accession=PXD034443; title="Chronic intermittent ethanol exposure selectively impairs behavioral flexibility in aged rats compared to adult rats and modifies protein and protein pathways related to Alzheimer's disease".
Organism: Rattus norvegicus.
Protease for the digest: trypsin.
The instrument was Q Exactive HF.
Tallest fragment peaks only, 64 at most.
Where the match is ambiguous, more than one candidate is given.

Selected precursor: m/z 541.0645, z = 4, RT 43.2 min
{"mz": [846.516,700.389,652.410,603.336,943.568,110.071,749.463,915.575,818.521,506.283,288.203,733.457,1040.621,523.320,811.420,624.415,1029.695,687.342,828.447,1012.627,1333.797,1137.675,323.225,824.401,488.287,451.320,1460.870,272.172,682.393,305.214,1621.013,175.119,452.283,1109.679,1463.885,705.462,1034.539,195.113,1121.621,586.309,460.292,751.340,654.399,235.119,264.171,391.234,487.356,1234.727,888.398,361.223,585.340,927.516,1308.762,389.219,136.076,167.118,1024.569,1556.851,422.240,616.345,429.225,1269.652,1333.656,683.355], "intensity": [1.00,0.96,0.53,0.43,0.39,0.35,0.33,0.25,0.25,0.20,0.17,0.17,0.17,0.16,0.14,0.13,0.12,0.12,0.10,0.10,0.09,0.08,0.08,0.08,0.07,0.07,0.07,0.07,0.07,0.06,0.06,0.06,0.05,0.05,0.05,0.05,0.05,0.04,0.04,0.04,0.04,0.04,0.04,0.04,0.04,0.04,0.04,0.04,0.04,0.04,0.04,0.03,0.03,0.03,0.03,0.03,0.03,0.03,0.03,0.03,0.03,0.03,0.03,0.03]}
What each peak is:
* 175.119 = y1 +R
* 272.172 = y2 +P
* 506.283 = y4 +PH
* 603.336 = y5 +P
* 700.389 = y6 +P
* 828.447 = y7 +Q
* 927.516 = y8 +V
* 1024.569 = y9 +P
* 1121.621 = y10 +P
* 652.410 = b3 +[+304.2071]-PLH
* 749.463 = b4 +P
* 846.516 = b5 +P
* 943.568 = b6 +P
* 1040.621 = b7 +P
* 1137.675 = b8 +P
* 1234.727 = b9 +P
* 1333.797 = b10 +V
* 586.309 = y5-17
* 811.420 = y7-17
* 487.356 = a2
* 624.415 = a3
* 818.521 = a5
* 915.575 = a6
* 1012.627 = a7
* 1109.679 = a8
* 167.118 = internal PP-28
* 195.113 = internal PP
* 235.119 = internal HP
* 389.219 = internal PPPP
* 391.234 = internal PPPV
* 422.240 = internal PPVQ
* 429.225 = internal HPPP
* 488.287 = internal PPPPV
* 585.340 = internal PPPPPV
* 616.345 = internal PPPPVQ
* 110.071 = H immonium
* 305.214 = whole tag
Putative IDs:
  [+304.2071]-PLHPPPPPPVQPPPHPR (prob. 99%)
Elemental formula: C97[13C]7H158N26[15N]2O22; Monoisotopic mass: 2160.2281 Da; Mass error: +0.4 ppm; Matched intensity: 78%; Backbone bonds with an ion: 13 of 16; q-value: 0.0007; Protein match: Apoptotic chromatin condensation inducer in the nucleus (Acin1, E9PST5); Species: Rattus norvegicus; Measured neutral mass: 2160.229 Da; Order not fixed by the main ion series: P1-H3, P14-H15